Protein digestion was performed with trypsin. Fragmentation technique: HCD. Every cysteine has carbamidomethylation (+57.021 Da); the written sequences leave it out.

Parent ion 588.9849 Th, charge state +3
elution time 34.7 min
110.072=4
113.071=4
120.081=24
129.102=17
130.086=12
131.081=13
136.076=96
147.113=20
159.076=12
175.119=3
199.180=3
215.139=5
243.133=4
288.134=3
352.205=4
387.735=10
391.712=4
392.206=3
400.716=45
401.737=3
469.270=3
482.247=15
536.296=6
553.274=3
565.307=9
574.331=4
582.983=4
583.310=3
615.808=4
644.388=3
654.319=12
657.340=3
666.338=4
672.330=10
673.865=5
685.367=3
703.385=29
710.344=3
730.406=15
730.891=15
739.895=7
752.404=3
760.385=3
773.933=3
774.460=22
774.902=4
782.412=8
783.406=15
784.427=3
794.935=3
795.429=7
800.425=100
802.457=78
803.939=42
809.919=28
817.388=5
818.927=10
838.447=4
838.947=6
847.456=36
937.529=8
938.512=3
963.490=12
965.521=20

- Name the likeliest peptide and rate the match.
  ASFLRAGVYPERVGDK
Certainty: 0.99

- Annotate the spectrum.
  120.081 imm(F); 129.102 y1-H2O; 130.086 y1-NH3; 131.081 a2; 136.076 imm(Y); 147.113 y1; 159.076 b2; 288.134 b3-H2O; 391.712 y7-H2O++; 392.206 y7-NH3++; 400.716 y7++; 401.737 b8++; 482.247 y8++; 536.296 y14+++; 565.307 y15+++; 574.331 y5; 582.983 parent-H2O+++; 583.310 parent-NH3+++; 654.319 internal-PERVGD; 673.865 y12++; 703.385 b7; 730.406 y13++; 752.404 b14++; 774.460 a8; 782.412 y7-H2O; 783.406 y7-NH3; 794.935 y14-H2O++; 795.429 y14-NH3++; 800.425 y7; 802.457 b8; 803.939 y14++; 809.919 b15++; 838.447 y15-H2O++; 838.947 y15-NH3++; 847.456 y15++; 937.529 a9; 963.490 y8; 965.521 b9